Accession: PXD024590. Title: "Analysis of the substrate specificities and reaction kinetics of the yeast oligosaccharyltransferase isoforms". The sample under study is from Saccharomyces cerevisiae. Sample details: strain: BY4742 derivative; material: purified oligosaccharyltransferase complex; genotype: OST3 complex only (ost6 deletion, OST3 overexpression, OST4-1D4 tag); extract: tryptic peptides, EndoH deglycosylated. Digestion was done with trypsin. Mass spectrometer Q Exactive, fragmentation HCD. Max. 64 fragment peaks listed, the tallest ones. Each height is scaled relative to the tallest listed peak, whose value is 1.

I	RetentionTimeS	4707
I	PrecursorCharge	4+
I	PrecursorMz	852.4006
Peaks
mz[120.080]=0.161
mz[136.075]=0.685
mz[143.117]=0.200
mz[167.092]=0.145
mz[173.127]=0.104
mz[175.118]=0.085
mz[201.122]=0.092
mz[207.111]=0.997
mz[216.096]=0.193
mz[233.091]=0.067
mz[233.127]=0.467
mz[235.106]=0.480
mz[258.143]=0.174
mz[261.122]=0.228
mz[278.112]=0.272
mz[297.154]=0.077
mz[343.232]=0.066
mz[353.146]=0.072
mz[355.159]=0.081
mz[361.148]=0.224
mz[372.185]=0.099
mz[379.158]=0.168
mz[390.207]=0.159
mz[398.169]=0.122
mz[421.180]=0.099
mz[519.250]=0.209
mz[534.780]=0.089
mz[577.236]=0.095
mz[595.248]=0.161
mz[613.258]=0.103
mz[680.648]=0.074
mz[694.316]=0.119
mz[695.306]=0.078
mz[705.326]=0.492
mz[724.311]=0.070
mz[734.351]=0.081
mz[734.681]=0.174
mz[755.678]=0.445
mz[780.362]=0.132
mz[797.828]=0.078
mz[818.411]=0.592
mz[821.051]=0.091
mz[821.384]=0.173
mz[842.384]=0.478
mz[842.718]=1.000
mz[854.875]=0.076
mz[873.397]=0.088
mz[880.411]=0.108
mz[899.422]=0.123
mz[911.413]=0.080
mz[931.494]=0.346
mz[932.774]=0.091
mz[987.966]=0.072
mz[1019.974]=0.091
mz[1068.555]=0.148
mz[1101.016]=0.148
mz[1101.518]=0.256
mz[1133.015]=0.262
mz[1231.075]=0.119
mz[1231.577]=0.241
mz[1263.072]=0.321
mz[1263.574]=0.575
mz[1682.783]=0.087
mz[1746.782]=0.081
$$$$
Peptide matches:
1. SFYNTVGIPYPEH(+57.02)VGM(+15.99)SEEQHLLWETNR | weak
2. SFYNTVGIPYPEHVGM(+15.99)SEE(+57.02)QHLLWETNR | very weak
3. SFYNTVGIPYPEHVGM(+15.99)SE(+57.02)EQHLLWETNR | very weak
The site of the modification is ambiguous.
Measured neutral mass: 3405.573 Da
Ion assignments for the leading candidate: y20+++ M+1 at 842.718; a2+ at 207.111; imm(Y) at 136.075; y6+ at 818.411; y20++ M+1 at 1263.574; y5+ at 705.326; b2+ at 235.106; y20+++ at 842.384; PY-CO internal at 233.127; y18+++ at 755.678; y7+ at 931.494; y20++ at 1263.072; YN internal at 278.112; y18++ at 1133.015; y18-CH4SO++ M+1 at 1101.518; y20-CH4SO++ M+1 at 1231.577; PY internal at 261.122; YNT-H2O internal at 361.148; y4+ at 519.250; NT internal at 216.096; TVG internal at 258.143; YNT internal at 379.158; imm(F) at 120.080; b5-H2O+ at 595.248; y3+ at 390.207; y8+ at 1068.555; y18-CH4SO++ at 1101.016; PYPEH(+57.02)V internal at 780.362; b3+ at 398.169; b6-H2O+ at 694.316; y20-CH4SO++ at 1231.075; TV-CO internal at 173.127; b5+ at 613.258; PEH(+57.02) internal at 421.180; NTVG internal at 372.185; TV internal at 201.122; y16++ at 1019.974; y8++ at 534.780; y14++ at 873.397; y1+ at 175.118; b6-NH3+ at 695.306; y16-CH4SO++ at 987.966